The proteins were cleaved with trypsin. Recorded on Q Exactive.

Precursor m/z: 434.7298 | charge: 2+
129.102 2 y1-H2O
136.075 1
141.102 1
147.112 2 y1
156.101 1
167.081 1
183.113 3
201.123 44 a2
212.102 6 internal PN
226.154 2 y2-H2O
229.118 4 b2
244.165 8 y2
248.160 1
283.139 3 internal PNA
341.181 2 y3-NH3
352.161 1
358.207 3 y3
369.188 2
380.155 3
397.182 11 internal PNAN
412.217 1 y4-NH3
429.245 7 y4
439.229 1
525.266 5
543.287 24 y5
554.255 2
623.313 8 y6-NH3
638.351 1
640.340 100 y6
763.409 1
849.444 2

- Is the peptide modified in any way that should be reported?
  Modifications to report: none.

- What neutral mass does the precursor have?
  With 1.00728 as the proton mass, (m/z − 1.00728) × 2 = 867.445 Da.

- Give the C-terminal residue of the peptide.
  That is lysine (K).

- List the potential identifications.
  DLPNANPK, 0.99

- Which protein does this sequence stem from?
  Signal peptidase IB (spsB, P0A070), residues 126 to 133 (other genes whose proteins hold it: 2).